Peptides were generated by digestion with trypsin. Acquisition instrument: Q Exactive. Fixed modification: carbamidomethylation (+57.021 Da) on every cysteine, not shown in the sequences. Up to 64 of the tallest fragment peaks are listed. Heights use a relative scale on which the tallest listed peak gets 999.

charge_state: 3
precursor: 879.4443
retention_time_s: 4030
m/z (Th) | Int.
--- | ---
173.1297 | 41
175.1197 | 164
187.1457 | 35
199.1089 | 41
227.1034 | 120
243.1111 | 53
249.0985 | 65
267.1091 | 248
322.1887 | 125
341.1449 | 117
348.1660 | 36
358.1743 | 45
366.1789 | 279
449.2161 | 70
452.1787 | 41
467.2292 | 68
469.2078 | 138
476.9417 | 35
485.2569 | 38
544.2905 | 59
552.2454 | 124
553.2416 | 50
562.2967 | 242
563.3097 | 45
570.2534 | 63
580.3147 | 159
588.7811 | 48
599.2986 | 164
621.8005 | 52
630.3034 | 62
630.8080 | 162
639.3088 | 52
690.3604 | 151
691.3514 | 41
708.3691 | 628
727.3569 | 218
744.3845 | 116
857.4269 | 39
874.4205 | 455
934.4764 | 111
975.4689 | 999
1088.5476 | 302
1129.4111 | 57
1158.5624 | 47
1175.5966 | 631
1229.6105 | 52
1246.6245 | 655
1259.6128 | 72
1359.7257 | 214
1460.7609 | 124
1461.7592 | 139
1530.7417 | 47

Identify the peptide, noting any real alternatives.
EHVTIQPENQTLASITFQNYFR
Chance of being right: 0.99

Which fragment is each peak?
y7	975.4689
y10	1246.6245
y9	1175.5966
b6	708.3691
y6	874.4205
y8	1088.5476
b3	366.1789
b2	267.1091
b5-H2O	562.2967
y5	727.3569
y11	1359.7257
y4	599.2986
y1	175.1197
b11-NH3++	630.8080
b5	580.3147
b6-H2O	690.3604
b13	1461.7592
internal QPEN	469.2078
y2	322.1887
y12	1460.7609
internal PE	227.1034
internal PEN	341.1449
b8	934.4764
b11-H2O	1259.6128
b4-H2O	449.2161
b4	467.2292
b2-H2O	249.0985
internal PENQT	570.2534
b11-H2O++	630.3034
internal NQ	243.1111
b11++	639.3088
y10-NH3	1229.6105
internal FQNY	553.2416
b10++	588.7811
b10-H2O	1158.5624
b14-H2O	1530.7417
internal PE-CO	199.1089
b6-NH3	691.3514
y3	485.2569
b3-H2O	348.1660

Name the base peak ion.
The peak at m/z 975.4689 is y7: the last 7 residues (TFQNYFR), charge 1+.

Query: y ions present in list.
y1, y2, y3, y4, y5, y6, y7, y8, y9, y10, y11 and y12.

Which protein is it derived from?
Protein translocase subunit SecA (secA, Q57AV4), residues 350 to 371.